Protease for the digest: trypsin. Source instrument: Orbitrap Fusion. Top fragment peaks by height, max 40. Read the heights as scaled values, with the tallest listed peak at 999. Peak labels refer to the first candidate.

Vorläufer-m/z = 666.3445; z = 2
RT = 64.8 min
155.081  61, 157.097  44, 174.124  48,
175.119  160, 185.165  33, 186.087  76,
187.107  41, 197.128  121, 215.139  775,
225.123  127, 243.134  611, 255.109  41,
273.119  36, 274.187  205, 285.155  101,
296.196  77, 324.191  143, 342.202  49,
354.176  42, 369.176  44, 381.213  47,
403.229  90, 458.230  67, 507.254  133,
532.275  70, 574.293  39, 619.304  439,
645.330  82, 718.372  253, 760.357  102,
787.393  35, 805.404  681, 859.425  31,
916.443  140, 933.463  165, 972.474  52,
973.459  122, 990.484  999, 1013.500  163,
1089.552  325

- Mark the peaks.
  175.119 y1 | 274.187 y2 | 403.229 y3 | 532.275 y4 | 619.304 y5 | 718.372 y6 | 805.404 y7 | 933.463 y8 | 990.484 y9 | 1089.552 y10 | 243.134 b2 | 342.202 b3 | 787.393 y7-H2O | 916.443 y8-NH3 | 458.230 y8-H2O²⁺ | 972.474 y9-H2O | 973.459 y9-NH3 | 225.123 b2-H2O | 324.191 b3-H2O | 381.213 b4-H2O | 215.139 a2 | 157.097 internal-VG | 186.087 internal-GQ | 255.109 internal-GQS-H2O | 273.119 internal-GQS | 285.155 internal-VGQ

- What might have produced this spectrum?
  ELVGQSVSEEVR (0.99)
Likely interfering peptide: VSMPGVDAAEAQR/2 at m/z 665.82, with 187.107 b2 | 574.293 y5 | 645.330 y6 | 760.357 y7 | 859.425 y8 | 1013.500 y10